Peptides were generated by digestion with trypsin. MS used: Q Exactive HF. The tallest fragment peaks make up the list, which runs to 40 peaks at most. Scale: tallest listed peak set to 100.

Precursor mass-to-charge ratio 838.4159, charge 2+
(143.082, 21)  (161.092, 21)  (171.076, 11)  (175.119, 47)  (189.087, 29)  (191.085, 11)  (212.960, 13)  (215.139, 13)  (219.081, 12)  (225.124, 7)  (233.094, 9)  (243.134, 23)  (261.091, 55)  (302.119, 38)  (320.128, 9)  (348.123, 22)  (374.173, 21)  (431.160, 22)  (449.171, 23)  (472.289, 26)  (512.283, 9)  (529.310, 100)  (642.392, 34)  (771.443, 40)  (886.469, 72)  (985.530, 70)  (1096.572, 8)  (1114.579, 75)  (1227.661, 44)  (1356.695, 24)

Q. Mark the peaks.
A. 175.119 = y1+, 472.289 = y4+, 529.310 = y5+, 642.392 = y6+, 771.443 = y7+, 886.469 = y8+, 985.530 = y9+, 1114.579 = y10+, 1227.661 = y11+, 1356.695 = y12+, 189.087 = b2+, 320.128 = b3+, 449.171 = b4+, 512.283 = y5-NH3+, 1096.572 = y10-H2O+, 171.076 = b2-H2O+, 302.119 = b3-H2O+, 431.160 = b4-H2O+, 161.092 = a2+, 191.085 = internal-SM-CO, 215.139 = internal-EL-CO, 219.081 = internal-SM, 225.124 = internal-EL-H2O, 233.094 = internal-ME-CO, 243.134 = internal-EL, 261.091 = internal-ME, 348.123 = internal-SME, 374.173 = internal-MEL

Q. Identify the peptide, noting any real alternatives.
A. TSMELEVDEIGPSLR - 99%

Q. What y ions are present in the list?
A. y1, y4, y5, y6, y7, y8, y9, y10, y11 and y12.

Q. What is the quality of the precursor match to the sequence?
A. The m/z should be 838.4140 in theory, so the error is +2.3 ppm.

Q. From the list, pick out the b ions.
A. b2, b3 and b4.

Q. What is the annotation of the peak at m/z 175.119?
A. The annotation at m/z 175.119 is y1+, which stands for the last residue (R), charge 1+.